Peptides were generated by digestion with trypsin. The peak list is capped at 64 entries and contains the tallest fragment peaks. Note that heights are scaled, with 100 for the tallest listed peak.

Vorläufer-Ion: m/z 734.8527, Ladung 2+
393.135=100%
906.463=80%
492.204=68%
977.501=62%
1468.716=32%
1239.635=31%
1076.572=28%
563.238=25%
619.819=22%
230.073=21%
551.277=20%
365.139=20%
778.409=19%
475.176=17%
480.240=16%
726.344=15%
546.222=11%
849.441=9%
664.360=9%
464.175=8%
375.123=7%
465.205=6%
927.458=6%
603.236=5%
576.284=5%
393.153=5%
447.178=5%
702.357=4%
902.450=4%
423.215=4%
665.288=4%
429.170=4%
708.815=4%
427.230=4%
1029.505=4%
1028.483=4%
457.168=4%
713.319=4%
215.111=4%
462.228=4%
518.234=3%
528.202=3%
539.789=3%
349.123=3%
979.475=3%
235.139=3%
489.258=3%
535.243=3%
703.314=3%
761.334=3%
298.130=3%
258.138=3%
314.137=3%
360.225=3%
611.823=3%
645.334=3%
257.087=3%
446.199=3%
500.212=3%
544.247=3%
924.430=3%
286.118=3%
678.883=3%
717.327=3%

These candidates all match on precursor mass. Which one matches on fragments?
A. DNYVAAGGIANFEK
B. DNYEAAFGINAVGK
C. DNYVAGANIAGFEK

Answer: C (DNYVAGANIAGFEK).

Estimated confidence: near certain
Fragment assignments: 230.073 -> b2+, 258.138 -> y2-H2O+, 365.139 -> a3+, 375.123 -> b3-H2O+, 393.135 -> b3+, 423.215 -> y3+, 462.228 -> y4-H2O+, 475.176 -> b4-NH3+, 480.240 -> y4+, 489.258 -> y10++, 492.204 -> b4+, 535.243 -> a5+, 546.222 -> b5-NH3+, 551.277 -> y5+, 563.238 -> b5+, 603.236 -> b6-NH3+, 664.360 -> y6+, 726.344 -> parent-NH3++, 778.409 -> y7+, 849.441 -> y8+, 906.463 -> y9+, 977.501 -> y10+, 1028.483 -> b11-H2O+, 1076.572 -> y11+, 1239.635 -> y12+